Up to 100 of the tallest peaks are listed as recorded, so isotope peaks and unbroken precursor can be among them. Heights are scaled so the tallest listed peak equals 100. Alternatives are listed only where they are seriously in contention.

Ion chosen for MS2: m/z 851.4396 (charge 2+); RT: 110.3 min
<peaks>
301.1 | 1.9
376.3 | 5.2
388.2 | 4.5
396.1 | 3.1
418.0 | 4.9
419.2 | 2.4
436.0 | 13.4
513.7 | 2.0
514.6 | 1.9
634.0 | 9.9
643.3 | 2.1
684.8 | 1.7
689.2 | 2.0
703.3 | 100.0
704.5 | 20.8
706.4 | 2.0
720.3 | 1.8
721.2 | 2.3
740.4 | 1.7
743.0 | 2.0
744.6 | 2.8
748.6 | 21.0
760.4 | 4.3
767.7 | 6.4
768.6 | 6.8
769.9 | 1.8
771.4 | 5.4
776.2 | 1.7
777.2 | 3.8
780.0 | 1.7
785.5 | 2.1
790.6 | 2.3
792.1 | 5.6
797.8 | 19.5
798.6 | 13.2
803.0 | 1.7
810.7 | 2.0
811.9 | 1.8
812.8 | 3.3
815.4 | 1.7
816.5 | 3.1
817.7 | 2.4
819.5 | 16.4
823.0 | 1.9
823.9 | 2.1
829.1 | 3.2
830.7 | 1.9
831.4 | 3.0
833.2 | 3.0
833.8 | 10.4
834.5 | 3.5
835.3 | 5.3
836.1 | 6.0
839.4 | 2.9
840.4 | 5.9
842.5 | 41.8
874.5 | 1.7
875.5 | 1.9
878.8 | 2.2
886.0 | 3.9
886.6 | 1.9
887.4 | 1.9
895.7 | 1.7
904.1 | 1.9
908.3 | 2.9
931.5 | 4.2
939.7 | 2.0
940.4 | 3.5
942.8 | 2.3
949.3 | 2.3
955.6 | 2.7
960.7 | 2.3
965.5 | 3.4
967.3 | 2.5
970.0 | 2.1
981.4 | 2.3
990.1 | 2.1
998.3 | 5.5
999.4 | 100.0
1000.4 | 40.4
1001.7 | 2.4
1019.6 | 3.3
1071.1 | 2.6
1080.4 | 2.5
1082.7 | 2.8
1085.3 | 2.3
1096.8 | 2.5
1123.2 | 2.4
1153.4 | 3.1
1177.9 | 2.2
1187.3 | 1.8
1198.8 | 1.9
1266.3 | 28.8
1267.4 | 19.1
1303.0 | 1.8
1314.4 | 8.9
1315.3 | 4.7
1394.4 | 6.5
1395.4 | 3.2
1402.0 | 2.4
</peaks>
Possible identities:
#1 [TMT6plex]-ASPGTQDLPGIQTGM (0.99)
Modifications: a TMT 6/10/11-plex tag on the N-terminus | Chemical formula: C69[13C]4H121N18[15N]O25S | Monoisotopic mass: 1700.8606 Da | Mass error: +2.4 ppm | Backbone bonds with an ion: 6 of 14 | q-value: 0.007 | From protein: Centrosomal protein of 170 kDa (Cep170, Q6A065) | Position in protein: 311-325 | Species: Mus musculus | Cleavage: one end was not made by the enzyme
Labelled peaks:
b8 999.4
y7 703.3
precursor-H2O(2+) 842.5
b8 iso1 1000.4
b11 1266.3
y7 iso1 704.5
b11 iso1 1267.4
y4 436.0
y13 1314.4
b6 771.4
y4-H2O 418.0
y13 iso1 1315.3
b2 388.2
b10 1153.4
b8-H2O 981.4
b5 643.3

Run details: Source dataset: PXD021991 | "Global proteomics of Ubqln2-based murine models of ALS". The study covers Homo sapiens and Mus musculus. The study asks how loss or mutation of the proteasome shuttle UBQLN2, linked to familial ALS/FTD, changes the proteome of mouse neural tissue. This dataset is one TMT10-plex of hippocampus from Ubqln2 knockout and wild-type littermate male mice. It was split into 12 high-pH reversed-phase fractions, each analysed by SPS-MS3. Conditions of this sample: material: hippocampus; tmt channels: Ubqln2 knockout and wild type littermates mixed; method: TMT10-plex SPS-MS3, Orbitrap Fusion; fraction: 12. Proteins were digested with trypsin. Tandem mass spectra were obtained by CID. Expect fragment mass errors of up to 0.5 m/z.